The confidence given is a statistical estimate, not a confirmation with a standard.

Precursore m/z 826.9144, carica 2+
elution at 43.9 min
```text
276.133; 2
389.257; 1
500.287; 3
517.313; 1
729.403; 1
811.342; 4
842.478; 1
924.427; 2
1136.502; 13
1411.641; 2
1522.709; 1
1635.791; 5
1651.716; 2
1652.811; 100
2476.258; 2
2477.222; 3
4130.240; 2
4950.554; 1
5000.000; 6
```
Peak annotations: precursor (1652.811), y9 (1136.502), y6 (811.342), b4-NH3 (500.287), y11 (1411.641), y7 (924.427), b4 (517.313), b3 (389.257), b6 (729.403), b7 (842.478)
Possible peptides:
- KIFQPDLPESYC[Carbamidomethyl]R	good
Mods: carbamidomethylation on C12 | Calculated monoisotopic mass: 1651.8028 Da | Explained intensity: 83% | Cleavages seen: 5 of 12 | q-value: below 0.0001 | Residues the ladder does not order: K1-I2, P5-D6, P8-R13

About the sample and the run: The sample under study is from Adineta vaga. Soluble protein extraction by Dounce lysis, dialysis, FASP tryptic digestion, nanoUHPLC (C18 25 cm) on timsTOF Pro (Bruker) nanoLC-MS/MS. Recorded for this sample: material: whole animal soluble protein extract. For digestion, trypsin was used. Tandem mass spectra were obtained on timsTOF Pro.